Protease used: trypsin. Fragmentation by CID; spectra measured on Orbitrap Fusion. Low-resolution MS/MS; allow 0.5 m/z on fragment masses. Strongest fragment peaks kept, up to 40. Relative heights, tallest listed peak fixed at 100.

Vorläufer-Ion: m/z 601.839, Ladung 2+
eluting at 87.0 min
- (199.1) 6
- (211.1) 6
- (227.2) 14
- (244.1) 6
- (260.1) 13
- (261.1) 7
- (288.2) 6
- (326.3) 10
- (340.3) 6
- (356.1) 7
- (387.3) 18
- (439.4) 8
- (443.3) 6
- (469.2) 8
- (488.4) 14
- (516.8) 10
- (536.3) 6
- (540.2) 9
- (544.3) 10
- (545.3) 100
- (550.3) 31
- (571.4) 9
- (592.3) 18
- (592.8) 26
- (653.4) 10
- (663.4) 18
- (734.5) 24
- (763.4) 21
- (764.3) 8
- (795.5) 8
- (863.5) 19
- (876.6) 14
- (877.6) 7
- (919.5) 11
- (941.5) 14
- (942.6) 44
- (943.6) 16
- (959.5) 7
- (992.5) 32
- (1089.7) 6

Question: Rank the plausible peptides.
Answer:
- LPEEALYVIR, probability 99%

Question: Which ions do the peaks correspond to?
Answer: y9++ at 545.3; y8 at 992.5; y4 at 550.3; p-H2O++ at 592.8; y6 at 734.5; y7 at 863.5; y3 at 387.3; y5 at 663.4; b6 at 653.4; b5 at 540.2; b4 at 469.2; b3 at 340.3; y2 at 288.2; y9-H2O++ at 536.3; y9 at 1089.7; b2 at 211.1

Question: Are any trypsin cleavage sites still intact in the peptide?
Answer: Zero missed sites.

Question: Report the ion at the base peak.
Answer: Ion: y9++. m/z: 545.3. Corresponds to the last 9 residues (PEEALYVIR), charge 2+.

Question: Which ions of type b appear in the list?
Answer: b2, b3, b4, b5 and b6.

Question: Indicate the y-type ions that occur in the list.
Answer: y2, y3, y4, y5, y6, y7, y8 and y9.